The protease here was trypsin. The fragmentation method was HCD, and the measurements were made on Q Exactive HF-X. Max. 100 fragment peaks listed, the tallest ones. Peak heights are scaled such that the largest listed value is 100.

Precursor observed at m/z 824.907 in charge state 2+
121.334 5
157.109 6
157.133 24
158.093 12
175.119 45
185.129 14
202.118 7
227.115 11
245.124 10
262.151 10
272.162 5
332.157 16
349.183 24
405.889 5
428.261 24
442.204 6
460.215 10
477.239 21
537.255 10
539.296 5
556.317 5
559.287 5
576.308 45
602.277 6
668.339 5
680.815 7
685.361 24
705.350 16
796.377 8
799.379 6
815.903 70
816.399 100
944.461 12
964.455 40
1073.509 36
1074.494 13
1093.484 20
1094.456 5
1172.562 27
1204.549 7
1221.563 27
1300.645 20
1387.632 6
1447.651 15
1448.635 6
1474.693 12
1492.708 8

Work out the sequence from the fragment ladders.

For precursor m/z 824.907 and charge 2+: neutral mass 1647.799 Da.

y series, C-terminal residue first, counted from water plus a proton (19.018):
y1 175.119: +156.101 = R
y2 262.151: +87.032 = S
y3 349.183: +87.032 = S
y4 477.239: +128.056 = Q
y5 576.308: +99.069 = V
y6 705.350: +129.042 = E
y8 964.455: +259.105 = a gap that may be C + R, or M + Q (this step gives no order)
y9 1093.484: +129.029 = E
Final y -> MH+: 555.32 = an open gap

b ladder as read from the N-terminus, with a proton (1.007) as the base:
b2 185.129: +184.122 = a gap that may be A + L/I (this step gives no order)
b3 272.162: +87.033 = S
b4 428.261: +156.099 = R
b5 556.317: +128.056 = Q
b6 685.361: +129.044 = E
b7 816.399: +131.038 = M
b8 944.461: +128.062 = Q
b9 1073.509: +129.048 = E
b10 1172.562: +99.053 = V
b 1474.693: +302.131 = an open gap
The gap from the last b ion to the whole peptide (MH+, less water) is 156.10, which corresponds to R

Sequence with mass gaps: [184.122 Da]SRQEMQEVQSSR.

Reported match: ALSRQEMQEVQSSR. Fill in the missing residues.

- AL: calculated 184.121, observed 184.122
Calculated mass 1647.800 Da; observed 1647.799 Da.

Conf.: confident, 99%
Assigned peaks:
m/z 157.109: y1-18
m/z 157.133: a2
m/z 158.093: y1-17
m/z 175.119: y1
m/z 185.129: b2
m/z 245.124: y2-17
m/z 262.151: y2
m/z 272.162: b3
m/z 332.157: y3-17
m/z 349.183: y3
m/z 428.261: b4
m/z 460.215: y4-17
m/z 477.239: y4
m/z 537.255: b9(2+)
m/z 539.296: b5-17
m/z 556.317: b5
m/z 559.287: y5-17
m/z 576.308: y5
m/z 602.277: y10-18(2+)
m/z 668.339: b6-17
m/z 680.815: y11-17(2+)
m/z 685.361: b6
m/z 705.350: y6
m/z 799.379: b7-17
m/z 815.903: p-18(2+)
m/z 816.399: b7
m/z 944.461: b8
m/z 964.455: y8
m/z 1073.509: b9
m/z 1093.484: y9
m/z 1172.562: b10
m/z 1221.563: y10
m/z 1300.645: b11
m/z 1447.651: y12-17
m/z 1474.693: b13